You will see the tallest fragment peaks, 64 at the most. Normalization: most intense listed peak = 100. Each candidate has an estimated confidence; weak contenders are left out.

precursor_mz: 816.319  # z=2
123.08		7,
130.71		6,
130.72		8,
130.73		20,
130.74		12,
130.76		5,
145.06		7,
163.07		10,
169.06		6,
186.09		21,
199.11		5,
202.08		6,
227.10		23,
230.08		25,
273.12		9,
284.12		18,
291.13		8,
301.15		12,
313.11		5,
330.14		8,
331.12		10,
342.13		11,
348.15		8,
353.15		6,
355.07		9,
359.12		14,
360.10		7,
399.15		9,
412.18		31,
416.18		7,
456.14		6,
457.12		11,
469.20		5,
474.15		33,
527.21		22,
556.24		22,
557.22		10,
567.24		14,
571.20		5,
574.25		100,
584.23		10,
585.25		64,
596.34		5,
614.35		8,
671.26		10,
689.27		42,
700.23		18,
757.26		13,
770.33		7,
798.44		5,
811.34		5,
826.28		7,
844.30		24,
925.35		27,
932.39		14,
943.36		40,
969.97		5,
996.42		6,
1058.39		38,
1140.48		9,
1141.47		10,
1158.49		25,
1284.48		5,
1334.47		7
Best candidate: NDEDPEGSVDPEGQGS [almost certain]
Chemical formula: C63H94N18O33
Calculated mass: 1630.6231 Da
Matched intensity: 78%
Bond coverage: 12 of 15
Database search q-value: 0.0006
Species: Homo sapiens
Marked peaks: y6+ 574.25 | internal PEGSVD 585.25 | y7+ 689.27 | b9+ 943.36 | b10+ 1058.39 | b4+ 474.15 | internal PEGQ 412.18 | b9-H2O+ 925.35 | y12+ 1158.49 | b2+ 230.08 | b8+ 844.30 | internal PE 227.10 | y6-H2O+ 556.24 | internal GQ 186.09 | internal PEG 284.12 | y10+ 932.39 | b3+ 359.12 | b7+ 757.26 | b4-NH3+ 457.12 | internal EDP 342.13 | y12-NH3+ 1141.47 | a3+ 331.12 | y6-NH3+ 557.22 | y7-H2O+ 671.26 | y2+ 163.07 | y3-H2O+ 273.12 | y12-H2O+ 1140.48 | internal DPEG 399.15 | y4-H2O+ 330.14 | y3+ 291.13 | y4+ 348.15 | y8-H2O+ 770.33 | internal DED 360.10 | y2-H2O+ 145.06 | b8-H2O+ 826.28 | a2+ 202.08 | b4-H2O+ 456.14 | b5+ 571.20 | b12+ 1284.48 | internal PEGQG 469.20 | internal PE-CO 199.11

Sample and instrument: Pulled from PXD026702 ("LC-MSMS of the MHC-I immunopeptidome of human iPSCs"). The sample analysed here came from Homo sapiens. Conditions of this sample: strain: Fibro-iPSC; material: cells; treatment: untreated; extract: MHC class I immunoprecipitation (W6/32). Digestion: none; peptides measured without protease treatment. Instrument of acquisition: Q Exactive HF.